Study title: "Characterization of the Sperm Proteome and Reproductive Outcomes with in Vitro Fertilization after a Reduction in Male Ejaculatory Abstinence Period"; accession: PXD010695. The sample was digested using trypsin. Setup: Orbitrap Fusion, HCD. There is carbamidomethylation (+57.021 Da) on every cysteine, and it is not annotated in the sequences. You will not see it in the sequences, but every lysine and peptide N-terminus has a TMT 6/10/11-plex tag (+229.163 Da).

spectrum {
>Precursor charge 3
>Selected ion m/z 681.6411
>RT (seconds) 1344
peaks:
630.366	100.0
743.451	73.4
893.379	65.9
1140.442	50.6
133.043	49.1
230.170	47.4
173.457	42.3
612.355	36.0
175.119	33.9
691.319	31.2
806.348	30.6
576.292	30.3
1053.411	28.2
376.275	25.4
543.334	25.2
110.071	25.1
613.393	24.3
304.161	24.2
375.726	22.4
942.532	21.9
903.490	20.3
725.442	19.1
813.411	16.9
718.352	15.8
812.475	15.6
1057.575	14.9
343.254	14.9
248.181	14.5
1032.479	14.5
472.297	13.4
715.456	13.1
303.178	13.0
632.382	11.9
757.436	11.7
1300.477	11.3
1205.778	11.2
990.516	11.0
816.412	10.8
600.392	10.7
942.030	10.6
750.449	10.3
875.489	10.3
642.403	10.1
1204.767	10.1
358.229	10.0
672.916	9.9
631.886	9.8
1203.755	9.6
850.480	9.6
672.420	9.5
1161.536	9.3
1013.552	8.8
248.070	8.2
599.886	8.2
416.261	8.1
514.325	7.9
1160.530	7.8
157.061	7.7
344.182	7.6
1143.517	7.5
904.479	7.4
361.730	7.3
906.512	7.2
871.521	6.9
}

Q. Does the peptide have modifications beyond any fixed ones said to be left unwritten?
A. None.

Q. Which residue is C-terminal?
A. R = arginine.

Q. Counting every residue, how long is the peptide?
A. The peptide is 15 residues long.

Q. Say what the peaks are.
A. 175.119: y1 +R | 303.178: y2 +Q | 416.261: y3 +L | 576.292: y4 +C | 691.319: y5 +D | 806.348: y6 +D | 893.379: y7 +S | 1053.411: y8 +C | 1140.442: y9 +S | 1300.477: y10 +C | 343.254: b1 +L | 472.297: b2 +E | 543.334: b3 +A | 630.366: b4 +S | 743.451: b5 +L | 990.516: b7 +CS | 612.355: b4-H2O | 725.442: b5-H2O | 715.456: a5 | 248.070: int CS | 133.043: C(cam) immonium | 230.170: tag ion

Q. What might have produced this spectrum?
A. LEASLCSCSDDCLQR
P(correct): 0.99
Competing matches: none close

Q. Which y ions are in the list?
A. y1, y2, y3, y4, y5, y6, y7, y8, y9 and y10.

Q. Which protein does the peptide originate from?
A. Ectonucleotide pyrophosphatase/phosphodiesterase family member 3 (ENPP3, O14638), residues 108 to 122.

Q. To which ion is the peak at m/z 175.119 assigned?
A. The ion observed at m/z 175.119 is y1. It represents the last residue (R), charge 1+.

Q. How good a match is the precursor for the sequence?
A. -2.7 ppm, based on a calculated m/z of 681.6429.